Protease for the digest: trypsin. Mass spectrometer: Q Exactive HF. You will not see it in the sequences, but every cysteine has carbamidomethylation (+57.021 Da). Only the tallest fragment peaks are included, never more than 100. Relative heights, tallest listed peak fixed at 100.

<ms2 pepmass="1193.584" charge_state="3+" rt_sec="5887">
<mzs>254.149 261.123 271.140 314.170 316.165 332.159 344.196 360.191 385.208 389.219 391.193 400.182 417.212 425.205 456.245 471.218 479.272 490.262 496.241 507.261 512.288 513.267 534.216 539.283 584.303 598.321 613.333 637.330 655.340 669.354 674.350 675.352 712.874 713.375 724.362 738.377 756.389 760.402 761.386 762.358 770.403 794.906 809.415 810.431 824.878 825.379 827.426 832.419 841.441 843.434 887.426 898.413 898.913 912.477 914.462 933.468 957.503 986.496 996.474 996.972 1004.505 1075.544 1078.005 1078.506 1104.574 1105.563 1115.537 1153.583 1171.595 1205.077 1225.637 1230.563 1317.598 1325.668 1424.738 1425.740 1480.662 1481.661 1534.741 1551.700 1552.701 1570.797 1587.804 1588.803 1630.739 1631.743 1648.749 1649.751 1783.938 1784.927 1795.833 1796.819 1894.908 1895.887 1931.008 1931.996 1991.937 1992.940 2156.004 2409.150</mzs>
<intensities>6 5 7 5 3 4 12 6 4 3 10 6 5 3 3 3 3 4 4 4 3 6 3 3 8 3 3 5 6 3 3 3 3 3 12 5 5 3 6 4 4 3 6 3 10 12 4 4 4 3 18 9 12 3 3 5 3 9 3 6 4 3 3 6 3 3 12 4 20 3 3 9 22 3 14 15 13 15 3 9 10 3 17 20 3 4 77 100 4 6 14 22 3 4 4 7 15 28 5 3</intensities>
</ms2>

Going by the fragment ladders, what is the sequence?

The neutral mass is 3577.730 Da for the 3+ precursor at m/z 1193.584.

y ladder, starting at 19.018 for water plus a proton, read from the C-terminus:
y? 391.193: +372.175 = tentatively W + W
y? 490.262: +99.069 = V
y? 637.330: +147.068 = F
y? 724.362: +87.032 = S
y? 887.426: +163.064 = Y
y? 986.496: +99.070 = V
y? 1115.537: +129.041 = E
y? 1230.563: +115.026 = D
y? 1317.598: +87.035 = S
y? 1480.662: +163.064 = Y
y? 1551.700: +71.038 = A
y? 1648.749: +97.049 = P
y? 1795.833: +147.084 = F
y? 1991.937: +196.104 = perhaps P + V (order unknown)
MH+ - last y ion: 1586.80 = a gap that this step does not resolve

b ions: N-terminus first, starting mass one proton (1.007):
b? 271.140: +270.133 = perhaps N + R (order unknown)
b? 400.182: +129.042 = E
b? 513.267: +113.085 = L/I
b? 584.303: +71.036 = A
b? 655.340: +71.037 = A
b? 756.389: +101.049 = T
b? 827.426: +71.037 = A
b? 914.462: +87.036 = S
b? 1171.595: +257.133 = perhaps A + W, or E + K, or R + T (order unknown)
b? 1325.668: +154.073 = perhaps G + P (order unknown)
b? 1424.738: +99.070 = V
b? 1587.804: +163.066 = Y
b? 1783.938: +196.134 = perhaps P + V (order unknown)
b? 1931.008: +147.070 = F

These steps get as far as <270.133>ELAATAS<257.133><154.073>VY<196.134>FPAYSDEVYSFV<372.175>, leaving the gaps open. Read L as L or I.

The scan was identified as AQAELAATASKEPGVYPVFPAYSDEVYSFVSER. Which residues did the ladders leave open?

AQA weighs 270.133, for the gap of 270.133.
KE weighs 257.138, for the gap of 257.133.
PG weighs 154.074, for the gap of 154.073.
PV weighs 196.121, for the gap of 196.134.
SER weighs 372.176, for the gap of 372.175.
Calculated mass 3577.725 Da; observed 3577.730 Da.

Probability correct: 99%
Labelled peaks: 254.149 int PGV | 261.123 int YP | 271.140 b3 | 314.170 int AEL | 316.165 int FPA | 332.159 int PAY | 344.196 int PVF | 360.191 int VYP | 385.208 int AELA | 391.193 y3 | 400.182 b4 | 417.212 int PGVY | 490.262 y4 | 496.241 b5-NH3 | 507.261 int YPVF | 512.288 int PVFPA | 513.267 b5 | 534.216 int PAYSD | 584.303 b6 | 613.333 int PGVYPV | 637.330 y5 | 655.340 b7 | 675.352 int PVFPAY | 712.874 b15++ | 713.375 b15++ 13C | 724.362 y6 | 738.377 b8-H2O | 756.389 b8 | 809.415 b9-H2O | 824.878 y14++ | 825.379 y14++ 13C | 827.426 b9 | 887.426 y7 | 898.413 y15++ | 898.913 y15++ 13C | 914.462 b10 | 986.496 y8 | 996.474 y17++ | 996.972 y17++ 13C | 1078.005 y18++ | 1078.506 y18++ 13C | 1115.537 y9 | 1153.583 b12-H2O | 1171.595 b12 | 1230.563 y10 | 1317.598 y11 | 1325.668 b14 | 1424.738 b15 | 1425.740 b15 13C | 1480.662 y12 | 1481.661 y12 13C | 1551.700 y13 | 1552.701 y13 13C | 1587.804 b16 | 1588.803 b16 13C | 1630.739 y14-H2O | 1631.743 y14-H2O 13C | 1648.749 y14 | 1649.751 y14 13C | 1783.938 b18 | 1784.927 b18 13C | 1795.833 y15 | 1931.008 b19 | 1931.996 b19 13C | 1991.937 y17 | 1992.940 y17 13C